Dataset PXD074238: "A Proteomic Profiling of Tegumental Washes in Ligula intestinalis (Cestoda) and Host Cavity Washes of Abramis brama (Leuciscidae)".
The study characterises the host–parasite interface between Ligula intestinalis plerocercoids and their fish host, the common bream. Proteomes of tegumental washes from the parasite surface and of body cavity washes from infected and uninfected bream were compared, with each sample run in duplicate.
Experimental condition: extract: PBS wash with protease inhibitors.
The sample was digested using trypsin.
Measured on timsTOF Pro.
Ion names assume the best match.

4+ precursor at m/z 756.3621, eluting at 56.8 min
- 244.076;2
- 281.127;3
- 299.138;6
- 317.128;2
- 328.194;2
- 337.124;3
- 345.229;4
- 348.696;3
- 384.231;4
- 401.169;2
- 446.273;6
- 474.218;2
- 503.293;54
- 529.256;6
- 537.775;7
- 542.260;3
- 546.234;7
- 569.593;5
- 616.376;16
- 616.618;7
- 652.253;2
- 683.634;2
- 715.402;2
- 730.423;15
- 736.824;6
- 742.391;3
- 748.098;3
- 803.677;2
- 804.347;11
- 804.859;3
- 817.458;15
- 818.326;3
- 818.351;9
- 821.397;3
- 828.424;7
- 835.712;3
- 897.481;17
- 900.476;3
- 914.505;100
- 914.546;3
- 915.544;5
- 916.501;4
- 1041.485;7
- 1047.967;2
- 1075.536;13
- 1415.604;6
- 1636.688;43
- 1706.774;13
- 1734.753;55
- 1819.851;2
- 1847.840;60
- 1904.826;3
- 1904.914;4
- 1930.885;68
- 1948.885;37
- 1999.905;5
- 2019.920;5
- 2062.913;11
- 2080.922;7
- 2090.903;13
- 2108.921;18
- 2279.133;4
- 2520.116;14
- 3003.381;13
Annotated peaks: 345.229 [y3], 446.273 [y4], 503.293 [y5], 616.376 [y6], 730.423 [y7], 817.458 [y8], 914.505 [y9], 537.775 [y10 2+], 818.351 [b13 2+], 1734.753 [b14], 1847.840 [b15], 616.618 [b15 3+], 1948.885 [b16], 2108.921 [b17], 2520.116 [b21], 328.194 [y3-NH3], 897.481 [y9-NH3], 529.256 [y10-NH3 2+], 1930.885 [b16-H2O], 2090.903 [b17-H2O], 1706.774 [a14], 1819.851 [a15], 2080.922 [a17]
Matches:
1) [+27.9949]-HNHGFMWNEHLGFVLTC[+57.0215]PSNLGTGLR | 25%
2) other | 75%